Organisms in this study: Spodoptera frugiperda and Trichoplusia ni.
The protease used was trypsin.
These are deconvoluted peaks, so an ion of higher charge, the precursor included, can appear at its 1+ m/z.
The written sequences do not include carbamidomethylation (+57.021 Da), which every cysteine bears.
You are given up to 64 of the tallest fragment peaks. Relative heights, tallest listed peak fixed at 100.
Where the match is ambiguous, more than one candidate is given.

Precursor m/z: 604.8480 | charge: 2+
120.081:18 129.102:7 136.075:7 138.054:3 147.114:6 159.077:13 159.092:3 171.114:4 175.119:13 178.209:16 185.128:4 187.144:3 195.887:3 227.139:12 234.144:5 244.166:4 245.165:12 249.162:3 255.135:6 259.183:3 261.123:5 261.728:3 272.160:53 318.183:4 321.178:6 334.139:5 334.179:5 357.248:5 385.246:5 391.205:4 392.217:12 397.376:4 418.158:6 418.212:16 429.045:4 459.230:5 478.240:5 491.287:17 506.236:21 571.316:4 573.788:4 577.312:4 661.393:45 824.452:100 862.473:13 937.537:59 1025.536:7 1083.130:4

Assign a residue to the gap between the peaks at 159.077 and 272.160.
Gap of 113.083 observed, consistent with residue mass 113.084 for leucine or isoleucine (L/I).

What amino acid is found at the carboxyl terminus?
Lysine, symbol K.

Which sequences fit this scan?
TGILYGIVASSK
Reliability: 99%

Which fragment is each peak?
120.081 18 ?
129.102 7 y1-18
136.075 7 imm. Y
138.054 3 ?
147.114 6 y1
159.077 13 b2
159.092 3 ?
171.114 4 internal GI
175.119 13 ?
178.209 16 ?
185.128 4 ?
187.144 3 ?
195.887 3 ?
227.139 12 ?
234.144 5 y2
244.166 4 a3
245.165 12 ?
249.162 3 ?
255.135 6 ?
259.183 3 ?
261.123 5 ?
261.728 3 ?
272.160 53 b3
318.183 4 ?
321.178 6 y3
334.139 5 ?
334.179 5 internal LYG
357.248 5 a4
385.246 5 b4
391.205 4 ?
392.217 12 y4
397.376 4 ?
418.158 6 ?
418.212 16 ?
429.045 4 ?
459.230 5 ?
478.240 5 ?
491.287 17 y5
506.236 21 ?
571.316 4 ?
573.788 4 ?
577.312 4 ?
661.393 45 y7
824.452 100 y8
862.473 13 ?
937.537 59 y9
1025.536 7 ?
1083.130 4 ?

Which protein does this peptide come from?
Uncharacterized protein LOC113499910 (LOC113499910, A0A7E5W7W3, Trichoplusia ni), residues 3 to 14.